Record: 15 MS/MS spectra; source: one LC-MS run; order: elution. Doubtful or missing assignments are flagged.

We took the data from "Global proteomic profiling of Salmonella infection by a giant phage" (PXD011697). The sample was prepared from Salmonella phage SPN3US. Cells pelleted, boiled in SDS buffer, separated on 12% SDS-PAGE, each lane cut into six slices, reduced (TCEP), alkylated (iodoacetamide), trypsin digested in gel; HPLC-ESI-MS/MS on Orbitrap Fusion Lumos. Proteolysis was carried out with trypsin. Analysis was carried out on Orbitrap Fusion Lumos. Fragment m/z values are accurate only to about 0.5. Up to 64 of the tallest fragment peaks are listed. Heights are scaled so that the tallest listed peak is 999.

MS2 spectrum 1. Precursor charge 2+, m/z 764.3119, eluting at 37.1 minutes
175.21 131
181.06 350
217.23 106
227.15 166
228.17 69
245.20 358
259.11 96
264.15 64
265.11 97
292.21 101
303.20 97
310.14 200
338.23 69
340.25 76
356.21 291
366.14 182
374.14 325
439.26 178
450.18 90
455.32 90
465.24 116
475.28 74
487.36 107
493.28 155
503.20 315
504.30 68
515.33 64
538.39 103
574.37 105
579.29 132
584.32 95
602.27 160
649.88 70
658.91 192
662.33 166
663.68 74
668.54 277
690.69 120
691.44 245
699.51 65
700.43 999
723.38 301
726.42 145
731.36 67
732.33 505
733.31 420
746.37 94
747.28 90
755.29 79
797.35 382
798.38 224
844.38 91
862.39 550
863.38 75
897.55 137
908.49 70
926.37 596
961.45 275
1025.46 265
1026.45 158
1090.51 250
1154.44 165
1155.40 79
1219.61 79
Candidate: M(ox)PEEVEAMEM(diox)QR - 0.50; M(ox)PEEVEAM(diox)EMQR - 0.40
Precursor neutral mass: 1526.609 Da
Fragment ions (best match): 175.21 [y1 +R] | 303.20 [y2 +Q] | 726.42 [y5 +MEM(diox)] | 797.35 [y6 +A] | 926.37 [y7 +E] | 1025.46 [y8 +V] | 1154.44 [y9 +E] | 245.20 [b2 +M(ox)P] | 374.14 [b3 +E] | 503.20 [b4 +E] | 602.27 [b5 +V] | 731.36 [b6 +E] | 908.49 [y7-H2O] | 227.15 [b2-H2O] | 356.21 [b3-H2O] | 584.32 [b5-H2O] | 217.23 [a2] | 475.28 [a4] | 574.37 [a5] | 755.29 [p-H2O++] | 504.30 [b4 iso1] | 798.38 [y6 iso1] | 1026.45 [y8 iso1] | 1155.40 [y9 iso1]

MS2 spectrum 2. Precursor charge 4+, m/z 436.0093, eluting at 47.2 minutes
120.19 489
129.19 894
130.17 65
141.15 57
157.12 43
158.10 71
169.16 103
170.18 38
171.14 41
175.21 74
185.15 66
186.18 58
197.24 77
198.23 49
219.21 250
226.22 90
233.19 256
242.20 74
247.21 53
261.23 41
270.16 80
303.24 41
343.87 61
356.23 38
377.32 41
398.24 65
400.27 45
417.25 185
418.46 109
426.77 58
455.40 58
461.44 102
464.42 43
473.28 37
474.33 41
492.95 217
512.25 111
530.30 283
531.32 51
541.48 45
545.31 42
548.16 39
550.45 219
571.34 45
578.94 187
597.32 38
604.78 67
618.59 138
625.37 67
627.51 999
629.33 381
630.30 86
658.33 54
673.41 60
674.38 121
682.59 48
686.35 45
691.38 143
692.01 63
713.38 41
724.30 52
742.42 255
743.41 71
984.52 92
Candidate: VFIKPGNGK(cm)IVINQR - 0.70; none of these - 0.30
Precursor neutral mass: 1740.008 Da
Fragment ions: 175.21 [y1 +R] | 303.24 [y2 +Q] | 417.25 [y3 +N] | 530.30 [y4 +I] | 629.33 [y5 +V] | 742.42 [y6 +I] | 550.45 [y9++ +NGK(cm)] | 578.94 [y10++ +G] | 627.51 [y11++ +P] | 691.38 [y12++ +K] | 461.44 [y12+++] | 247.21 [b2 +VF] | 157.12 [y1-H2O] | 158.10 [y1-NH3] | 512.25 [y4-H2O] | 625.37 [b6-NH3] | 219.21 [a2] | 120.19 [imm(F)] | 531.32 [y4 iso1] | 630.30 [y5 iso1] | 743.41 [y6 iso1]

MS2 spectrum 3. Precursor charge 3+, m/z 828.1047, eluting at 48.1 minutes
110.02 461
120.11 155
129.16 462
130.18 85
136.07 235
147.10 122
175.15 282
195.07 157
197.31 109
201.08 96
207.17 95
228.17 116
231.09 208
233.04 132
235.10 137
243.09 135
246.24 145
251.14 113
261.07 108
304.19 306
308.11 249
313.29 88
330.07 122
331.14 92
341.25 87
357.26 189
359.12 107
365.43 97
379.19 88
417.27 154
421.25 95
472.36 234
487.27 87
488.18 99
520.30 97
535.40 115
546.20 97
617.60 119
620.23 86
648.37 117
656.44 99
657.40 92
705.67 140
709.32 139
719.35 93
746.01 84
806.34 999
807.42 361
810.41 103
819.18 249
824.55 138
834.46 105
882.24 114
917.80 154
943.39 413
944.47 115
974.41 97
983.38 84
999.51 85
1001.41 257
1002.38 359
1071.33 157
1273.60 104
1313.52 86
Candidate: KVIGHLAN(deam)GNLEYKHPYLEER isolated at M+1 - 0.90
Modifications: deamidation on N8
Chemical formula: C112H173N31O33
Precursor neutral mass: 2481.292 Da (M+1 peak)
Order not fixed by the main ion series: K1-V2, G4-H5, G9-K14, L18-E19
Fragment ions: 175.15 [y1 +R] | 304.19 [y2 +E] | 546.20 [y4 +LE] | 709.32 [y5 +Y] | 806.34 [y6 +P] | 943.39 [y7 +H] | 472.36 [y7++] | 824.55 [y13++] | 882.24 [y14++ +N(deam)] | 917.80 [y15++ +A] | 974.41 [y16++ +L] | 228.17 [b2 +KV] | 341.25 [b3 +I] | 535.40 [b5 +GH] | 648.37 [b6 +L] | 719.35 [b7 +A] | 834.46 [b8 +N(deam)] | 313.29 [a3] | 1071.33 [y8 or y18++] | 110.02 [imm(H)] | 136.07 [imm(Y)] | 807.42 [y6 iso1] | 944.47 [y7 iso1]

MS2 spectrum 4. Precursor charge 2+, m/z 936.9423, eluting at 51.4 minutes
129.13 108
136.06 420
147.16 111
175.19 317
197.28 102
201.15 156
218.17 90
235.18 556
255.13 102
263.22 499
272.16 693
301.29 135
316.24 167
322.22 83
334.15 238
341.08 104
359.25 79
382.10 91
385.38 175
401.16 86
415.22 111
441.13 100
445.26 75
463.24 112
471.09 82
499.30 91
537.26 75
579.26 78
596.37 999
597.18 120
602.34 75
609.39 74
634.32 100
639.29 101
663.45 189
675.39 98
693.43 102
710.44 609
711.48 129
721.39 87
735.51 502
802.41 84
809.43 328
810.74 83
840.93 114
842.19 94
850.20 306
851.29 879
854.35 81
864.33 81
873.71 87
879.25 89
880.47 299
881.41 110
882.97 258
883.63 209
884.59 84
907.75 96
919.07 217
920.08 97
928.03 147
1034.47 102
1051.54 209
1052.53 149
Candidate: YVAEDNEGN(deam)AVNPNLPR - 0.50; YVAEDN(deam)EGNAVNPNLPR - 0.40
Precursor neutral mass: 1871.870 Da
Fragment ions (best match): 175.19 [y1 +R] | 272.16 [y2 +P] | 385.38 [y3 +L] | 499.30 [y4 +N] | 596.37 [y5 +P] | 710.44 [y6 +N] | 809.43 [y7 +V] | 880.47 [y8 +A] | 1052.53 [y10 +GN(deam)] | 263.22 [b2 +YV] | 334.15 [b3 +A] | 463.24 [b4 +E] | 255.13 [y2-NH3] | 579.26 [y5-NH3] | 316.24 [b3-H2O] | 445.26 [b4-H2O] | 235.18 [a2] | 928.03 [p-H2O++] | 597.18 [y5 iso1] | 711.48 [y6 iso1] | 881.41 [y8 iso1]

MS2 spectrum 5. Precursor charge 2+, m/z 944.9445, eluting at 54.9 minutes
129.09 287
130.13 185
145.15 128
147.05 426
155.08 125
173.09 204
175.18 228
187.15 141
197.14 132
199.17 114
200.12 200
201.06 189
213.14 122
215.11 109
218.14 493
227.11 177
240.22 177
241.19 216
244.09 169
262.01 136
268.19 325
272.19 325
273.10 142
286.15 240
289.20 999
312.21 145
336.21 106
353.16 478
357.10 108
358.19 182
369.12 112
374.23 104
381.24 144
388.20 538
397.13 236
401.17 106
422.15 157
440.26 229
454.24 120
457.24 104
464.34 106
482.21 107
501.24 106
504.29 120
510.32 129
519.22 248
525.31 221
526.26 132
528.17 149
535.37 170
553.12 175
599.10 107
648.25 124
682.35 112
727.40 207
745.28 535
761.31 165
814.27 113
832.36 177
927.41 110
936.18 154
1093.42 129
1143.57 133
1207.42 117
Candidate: unassigned
Precursor neutral mass: 1887.874 Da

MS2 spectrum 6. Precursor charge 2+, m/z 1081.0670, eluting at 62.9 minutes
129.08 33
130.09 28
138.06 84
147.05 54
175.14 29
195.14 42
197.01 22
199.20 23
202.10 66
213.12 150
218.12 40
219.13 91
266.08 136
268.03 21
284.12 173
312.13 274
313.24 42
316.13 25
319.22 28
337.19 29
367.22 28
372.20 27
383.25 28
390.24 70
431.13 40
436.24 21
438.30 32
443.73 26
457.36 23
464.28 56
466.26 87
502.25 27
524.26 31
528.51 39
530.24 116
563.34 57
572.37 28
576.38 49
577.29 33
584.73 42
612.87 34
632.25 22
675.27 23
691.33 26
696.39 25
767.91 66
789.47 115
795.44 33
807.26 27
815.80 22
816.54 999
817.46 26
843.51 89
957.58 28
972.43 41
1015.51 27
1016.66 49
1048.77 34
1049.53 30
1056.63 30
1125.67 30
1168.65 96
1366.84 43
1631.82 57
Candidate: AM(ox)PDVPPAPTPVEPAVSVATAK - 0.99
Modifications: oxidation on M2
Chemical formula: C96H157N23O31S
Precursor neutral mass: 2160.119 Da
Order not fixed by the main ion series: A1-M2, P7-A8, P9-T10, P11-E13, P14-V16, S17-V18
Fragment ions: 147.05 [y1 +K] | 218.12 [y2 +A] | 319.22 [y3 +T] | 390.24 [y4 +A] | 576.38 [y6 +SV] | 843.51 [y9 +PAV] | 1168.65 [y12 +PVE] | 1366.84 [y14 +PT] | 767.91 [y16++ +PA] | 1631.82 [y17 +P] | 816.54 [y17++] | 219.13 [b2 +AM(ox)] | 316.13 [b3 +P] | 431.13 [b4 +D] | 530.24 [b5 +V] | 795.44 [b8 +PPA] | 129.08 [y1-H2O] | 372.20 [y4-H2O] | 202.10 [b2-NH3] | 502.25 [a5] | 696.39 [a7]

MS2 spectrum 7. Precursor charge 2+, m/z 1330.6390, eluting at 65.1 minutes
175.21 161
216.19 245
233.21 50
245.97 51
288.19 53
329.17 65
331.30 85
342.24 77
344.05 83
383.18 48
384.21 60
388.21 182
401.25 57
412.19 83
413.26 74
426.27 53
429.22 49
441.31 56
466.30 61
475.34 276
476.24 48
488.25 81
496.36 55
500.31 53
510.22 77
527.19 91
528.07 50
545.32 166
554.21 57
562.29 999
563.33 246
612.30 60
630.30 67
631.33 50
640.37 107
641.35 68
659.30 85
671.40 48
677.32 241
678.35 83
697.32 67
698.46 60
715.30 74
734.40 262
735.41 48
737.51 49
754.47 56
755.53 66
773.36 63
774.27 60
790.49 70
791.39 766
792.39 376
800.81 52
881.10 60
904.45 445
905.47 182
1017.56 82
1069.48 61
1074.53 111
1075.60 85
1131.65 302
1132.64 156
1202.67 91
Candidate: SQQSGGLGGSGGLGGGSNAGGLLGGN(deam)SSGGVR - 0.95
Modifications: deamidation on N26
Chemical formula: C104H174N38O44
Precursor neutral mass: 2659.263 Da
Order not fixed by the main ion series: S1-Q2, Q3-G5, L7-G8, G9-N18, G30-V31
Fragment ions: 175.21 [y1 +R] | 331.30 [y3 +GV] | 388.21 [y4 +G] | 475.34 [y5 +S] | 562.29 [y6 +S] | 677.32 [y7 +N(deam)] | 734.40 [y8 +G] | 791.39 [y9 +G] | 904.45 [y10 +L] | 1017.56 [y11 +L] | 1074.53 [y12 +G] | 1131.65 [y13 +G] | 1202.67 [y14 +A] | 216.19 [b2 +SQ] | 488.25 [b5 +QSG] | 545.32 [b6 +G] | 715.30 [b8 +LG] | 659.30 [y7-H2O] | 773.36 [y9-H2O] | 527.19 [b6-H2O] | 640.37 [b7-H2O] | 697.32 [b8-H2O] | 754.47 [b9-H2O] | 755.53 [b9-NH3] | 1069.48 [b13-NH3] | 630.30 [a7] | 476.24 [y5 iso1] | 563.33 [y6 iso1] | 678.35 [y7 iso1] | 735.41 [y8 iso1] | 792.39 [y9 iso1] | 905.47 [y10 iso1] | 1075.60 [y12 iso1] | 1132.64 [y13 iso1]

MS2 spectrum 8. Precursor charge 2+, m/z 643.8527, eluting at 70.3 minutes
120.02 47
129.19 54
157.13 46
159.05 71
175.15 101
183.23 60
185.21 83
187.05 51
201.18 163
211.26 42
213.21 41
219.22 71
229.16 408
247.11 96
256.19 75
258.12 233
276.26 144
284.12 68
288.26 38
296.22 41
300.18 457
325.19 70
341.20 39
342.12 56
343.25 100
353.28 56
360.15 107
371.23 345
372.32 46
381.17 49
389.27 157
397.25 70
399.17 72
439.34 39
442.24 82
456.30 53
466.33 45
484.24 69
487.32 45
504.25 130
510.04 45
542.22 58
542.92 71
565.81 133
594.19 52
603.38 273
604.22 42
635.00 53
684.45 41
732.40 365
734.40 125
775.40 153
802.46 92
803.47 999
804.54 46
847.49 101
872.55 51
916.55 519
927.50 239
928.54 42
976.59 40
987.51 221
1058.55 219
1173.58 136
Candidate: IDAALAQ(deam)VDTLR - 0.99
Modifications: deamidation on Q7
Chemical formula: C55H95N15O20
Precursor neutral mass: 1285.691 Da
Order not fixed by the main ion series: none
Fragment ions: 175.15 [y1 +R] | 288.26 [y2 +L] | 389.27 [y3 +T] | 504.25 [y4 +D] | 603.38 [y5 +V] | 732.40 [y6 +Q(deam)] | 803.47 [y7 +A] | 916.55 [y8 +L] | 987.51 [y9 +A] | 1058.55 [y10 +A] | 1173.58 [y11 +D] | 229.16 [b2 +ID] | 300.18 [b3 +A] | 371.23 [b4 +A] | 484.24 [b5 +L] | 684.45 [b7 +AQ(deam)] | 157.13 [y1-H2O] | 487.32 [y4-NH3] | 211.26 [b2-H2O] | 353.28 [b4-H2O] | 466.33 [b5-H2O] | 201.18 [a2] | 343.25 [a4] | 456.30 [a5] | 635.00 [p-H2O++] | 604.22 [y5 iso1] | 804.54 [y7 iso1]

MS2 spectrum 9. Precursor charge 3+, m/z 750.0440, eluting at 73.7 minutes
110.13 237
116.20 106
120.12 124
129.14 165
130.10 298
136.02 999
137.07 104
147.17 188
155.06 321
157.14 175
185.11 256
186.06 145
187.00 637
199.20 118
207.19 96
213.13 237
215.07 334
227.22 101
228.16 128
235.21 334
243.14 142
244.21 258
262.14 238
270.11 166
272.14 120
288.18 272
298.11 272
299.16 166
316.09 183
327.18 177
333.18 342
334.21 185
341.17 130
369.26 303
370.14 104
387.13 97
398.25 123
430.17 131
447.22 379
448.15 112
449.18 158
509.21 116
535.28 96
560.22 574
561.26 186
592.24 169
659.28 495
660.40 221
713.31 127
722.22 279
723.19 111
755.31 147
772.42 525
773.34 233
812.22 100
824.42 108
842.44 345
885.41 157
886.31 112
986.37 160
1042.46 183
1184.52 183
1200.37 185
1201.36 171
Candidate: AE(me)YTPHVDTGDYIIVLNADK - 0.85; none of these - 0.15
Modifications: methylation on E2
Chemical formula: C101H154N24O34
Precursor neutral mass: 2247.110 Da
Order not fixed by the main ion series: A1-E2, Y3-H6, V7-D11, Y12-I13
Fragment ions: 147.17 [y1 +K] | 262.14 [y2 +D] | 333.18 [y3 +A] | 447.22 [y4 +N] | 560.22 [y5 +L] | 659.28 [y6 +V] | 772.42 [y7 +I] | 215.07 [b2 +AE(me)] | 713.31 [b6] | 1200.37 [b11] | 130.10 [y1-NH3] | 316.09 [y3-NH3] | 430.17 [y4-NH3] | 1042.46 [b19-H2O++] | 187.00 [a2] | 885.41 [y16++ or y8] | 110.13 [imm(H)] | 136.02 [imm(Y)] | 448.15 [y4 iso1] | 561.26 [y5 iso1] | 660.40 [y6 iso1] | 773.34 [y7 iso1] | 1201.36 [b11 iso1]

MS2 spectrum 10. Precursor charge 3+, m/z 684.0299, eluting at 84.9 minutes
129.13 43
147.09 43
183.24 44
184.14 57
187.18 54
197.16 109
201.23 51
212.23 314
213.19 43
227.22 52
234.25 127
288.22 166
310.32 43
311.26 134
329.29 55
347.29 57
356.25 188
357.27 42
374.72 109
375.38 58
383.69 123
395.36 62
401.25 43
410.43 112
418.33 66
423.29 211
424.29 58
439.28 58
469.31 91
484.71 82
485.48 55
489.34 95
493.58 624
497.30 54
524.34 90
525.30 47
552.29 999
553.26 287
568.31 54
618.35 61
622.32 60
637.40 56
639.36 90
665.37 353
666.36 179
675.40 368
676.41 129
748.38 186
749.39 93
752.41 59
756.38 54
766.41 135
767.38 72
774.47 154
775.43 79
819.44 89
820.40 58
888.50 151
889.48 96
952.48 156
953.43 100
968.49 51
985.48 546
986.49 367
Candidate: (+26)-LGPEEITADIPNVGEAALSK - 0.90
Modifications: an acetaldehyde adduct on the N-terminus
Precursor neutral mass: 2049.068 Da
Order not fixed by the main ion series: L1-G2, P3-E4, A8-D9
Fragment ions: 147.09 [y1 +K] | 234.25 [y2 +S] | 347.29 [y3 +L] | 418.33 [y4 +A] | 489.34 [y5 +A] | 618.35 [y6 +E] | 675.40 [y7 +G] | 774.47 [y8 +V] | 888.50 [y9 +N] | 985.48 [y10 +P] | 493.58 [y10++] | 197.16 [b2 +(+26)-LG] | 423.29 [b4 +PE] | 212.23 [b4++] | 552.29 [b5 +E] | 665.37 [b6 +I] | 766.41 [b7 +T] | 383.69 [b7++] | 952.48 [b9 +AD] | 129.13 [y1-H2O] | 329.29 [y3-H2O] | 401.25 [y4-NH3] | 756.38 [y8-H2O] | 968.49 [y10-NH3] | 748.38 [b7-H2O] | 819.44 [b8-H2O] | 637.40 [a6] | 524.34 [a5 or b10-H2O++] | 424.29 [b4 iso1] | 553.26 [b5 iso1] | 666.36 [b6 iso1] | 676.41 [y7 iso1] | 749.39 [b7-H2O iso1] | 767.38 [b7 iso1] | 775.43 [y8 iso1] | 820.40 [b8-H2O iso1] | 889.48 [y9 iso1] | 953.43 [b9 iso1] | 986.49 [y10 iso1]

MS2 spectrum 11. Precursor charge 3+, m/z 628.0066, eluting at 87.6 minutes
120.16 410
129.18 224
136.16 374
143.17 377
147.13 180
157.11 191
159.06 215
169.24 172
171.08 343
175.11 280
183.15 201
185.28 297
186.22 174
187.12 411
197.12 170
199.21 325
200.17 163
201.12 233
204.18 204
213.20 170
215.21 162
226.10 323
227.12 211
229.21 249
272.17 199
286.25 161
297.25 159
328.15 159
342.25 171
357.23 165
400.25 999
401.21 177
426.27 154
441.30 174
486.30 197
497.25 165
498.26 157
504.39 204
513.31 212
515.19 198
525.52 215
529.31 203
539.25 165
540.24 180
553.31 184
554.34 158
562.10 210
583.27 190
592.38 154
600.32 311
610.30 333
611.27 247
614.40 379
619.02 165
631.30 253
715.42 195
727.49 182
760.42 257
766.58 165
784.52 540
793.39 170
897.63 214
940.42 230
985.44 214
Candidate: AVGEELC(cam)PQ(deam)LGLTIPVGK - 0.60; none of these - 0.40
Precursor neutral mass: 1880.998 Da
Fragment ions: 147.13 [y1 +K] | 204.18 [y2 +G] | 400.25 [y4 +PV] | 513.31 [y5 +I] | 614.40 [y6 +T] | 727.49 [y7 +L] | 784.52 [y8 +G] | 897.63 [y9 +L] | 171.08 [b2 +AV] | 357.23 [b4 +GE] | 486.30 [b5 +E] | 985.44 [b9] | 187.12 [y2-NH3] | 143.17 [a2] | 401.21 [y4 iso1]

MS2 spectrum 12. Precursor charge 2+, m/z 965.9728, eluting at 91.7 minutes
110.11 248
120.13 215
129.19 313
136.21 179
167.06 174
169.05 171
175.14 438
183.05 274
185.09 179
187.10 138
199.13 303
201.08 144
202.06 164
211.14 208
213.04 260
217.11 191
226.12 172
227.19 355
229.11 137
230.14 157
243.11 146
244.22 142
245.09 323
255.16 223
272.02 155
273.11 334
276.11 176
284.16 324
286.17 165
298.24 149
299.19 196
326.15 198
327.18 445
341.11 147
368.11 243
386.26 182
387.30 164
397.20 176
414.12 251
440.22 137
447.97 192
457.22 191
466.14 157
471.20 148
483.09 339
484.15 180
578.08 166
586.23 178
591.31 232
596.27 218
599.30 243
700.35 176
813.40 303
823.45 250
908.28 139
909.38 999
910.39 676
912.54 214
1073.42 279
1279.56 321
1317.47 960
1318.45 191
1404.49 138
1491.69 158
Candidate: LPN(deam)NSSPFYSTMGFLVR - 0.80; LPNN(deam)SSPFYSTMGFLVR - 0.20
Precursor neutral mass: 1929.931 Da
Fragment ions (best match): 175.14 [y1 +R] | 591.31 [y5] | 823.45 [y7 +TM] | 910.39 [y8 +S] | 1073.42 [y9 +Y] | 1317.47 [y11 +PF] | 1404.49 [y12 +S] | 1491.69 [y13 +S] | 909.38 [y16++ +PN(deam)N] | 211.14 [b2 +LP] | 326.15 [b3 +N(deam)] | 440.22 [b4 +N] | 596.27 [b6-H2O] | 183.05 [a2] | 298.24 [a3] | 586.23 [a6] | 120.13 [imm(F)] | 136.21 [imm(Y)] | 1318.45 [y11 iso1]

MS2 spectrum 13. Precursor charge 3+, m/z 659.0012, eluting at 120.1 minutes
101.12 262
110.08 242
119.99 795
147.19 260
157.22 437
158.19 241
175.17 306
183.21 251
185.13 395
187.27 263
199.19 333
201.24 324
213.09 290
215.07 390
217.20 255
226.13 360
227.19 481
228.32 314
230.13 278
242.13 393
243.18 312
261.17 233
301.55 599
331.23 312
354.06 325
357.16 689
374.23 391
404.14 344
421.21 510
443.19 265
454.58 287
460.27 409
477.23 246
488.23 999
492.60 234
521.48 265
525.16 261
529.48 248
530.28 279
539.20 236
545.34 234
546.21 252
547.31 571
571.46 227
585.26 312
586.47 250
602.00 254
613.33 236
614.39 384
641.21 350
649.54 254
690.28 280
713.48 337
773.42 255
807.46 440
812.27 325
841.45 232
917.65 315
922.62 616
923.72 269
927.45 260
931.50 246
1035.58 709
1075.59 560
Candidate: (+26)-M(ox)AENPQQVLDFLTDLAK - 0.90
Modifications: an acetaldehyde adduct on the N-terminus and oxidation on M1
Precursor neutral mass: 1973.982 Da
Order not fixed by the main ion series: M1-E3, F11-L12, T13-D14, L15-A16
Fragment ions: 147.19 [y1 +K] | 331.23 [y3 +LA] | 547.31 [y5 +TD] | 807.46 [y7 +FL] | 922.62 [y8 +D] | 1035.58 [y9 +L] | 374.23 [b3 +(+26)-M(ox)AE] | 488.23 [b4 +N] | 585.26 [b5 +P] | 713.48 [b6 +Q] | 841.45 [b7 +Q] | 530.28 [y5-NH3] | 649.54 [b11-H2O++] | 217.20 [a2] | 119.99 [imm(F)] | 923.72 [y8 iso1]

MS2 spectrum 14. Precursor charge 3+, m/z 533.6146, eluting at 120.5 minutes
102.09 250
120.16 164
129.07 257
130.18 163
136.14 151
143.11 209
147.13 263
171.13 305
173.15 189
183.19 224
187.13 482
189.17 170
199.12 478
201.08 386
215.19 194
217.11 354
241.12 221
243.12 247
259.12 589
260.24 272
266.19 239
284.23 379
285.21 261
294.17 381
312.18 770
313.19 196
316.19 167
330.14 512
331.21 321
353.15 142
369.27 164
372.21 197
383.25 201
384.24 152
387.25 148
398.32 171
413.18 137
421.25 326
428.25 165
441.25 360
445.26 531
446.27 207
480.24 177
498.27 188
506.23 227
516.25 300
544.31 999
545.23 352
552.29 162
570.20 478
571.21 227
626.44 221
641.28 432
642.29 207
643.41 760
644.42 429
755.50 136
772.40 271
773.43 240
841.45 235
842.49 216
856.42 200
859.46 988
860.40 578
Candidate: none found
Precursor neutral mass: 1597.822 Da

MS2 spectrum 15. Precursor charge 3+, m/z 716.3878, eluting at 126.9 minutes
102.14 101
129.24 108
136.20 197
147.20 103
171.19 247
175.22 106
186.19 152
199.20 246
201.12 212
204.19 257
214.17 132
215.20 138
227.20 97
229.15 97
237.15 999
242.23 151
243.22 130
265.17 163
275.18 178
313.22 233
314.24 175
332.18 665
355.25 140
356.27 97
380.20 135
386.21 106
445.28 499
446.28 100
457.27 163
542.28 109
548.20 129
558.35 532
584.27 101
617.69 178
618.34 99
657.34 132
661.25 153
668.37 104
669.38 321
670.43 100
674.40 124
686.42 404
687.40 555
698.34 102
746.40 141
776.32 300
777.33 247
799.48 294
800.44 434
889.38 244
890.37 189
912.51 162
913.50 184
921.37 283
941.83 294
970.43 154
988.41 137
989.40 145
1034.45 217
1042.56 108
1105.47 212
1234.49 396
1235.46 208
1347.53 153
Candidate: TYDIYHGALAELIQ(deam)LLGAGK - 0.90
Modifications: deamidation on Q14
Chemical formula: C99H155N23O30
Precursor neutral mass: 2146.142 Da
Order not fixed by the main ion series: T1-Y2, I4-Y5, H6-A8
Fragment ions: 147.20 [y1 +K] | 204.19 [y2 +G] | 275.18 [y3 +A] | 332.18 [y4 +G] | 445.28 [y5 +L] | 558.35 [y6 +L] | 687.40 [y7 +Q(deam)] | 800.44 [y8 +I] | 913.50 [y9 +L] | 457.27 [y9++] | 1042.56 [y10 +E] | 746.40 [y15++] | 265.17 [b2 +TY] | 380.20 [b3 +D] | 921.37 [b8] | 1034.45 [b9 +L] | 1105.47 [b10 +A] | 1234.49 [b11 +E] | 617.69 [b11++] | 1347.53 [b12 +L] | 674.40 [b12++] | 186.19 [y2-H2O] | 669.38 [y7-H2O] | 237.15 [a2] | 136.20 [imm(Y)] | 446.28 [y5 iso1] | 670.43 [y7-H2O iso1] | 1235.46 [b11 iso1]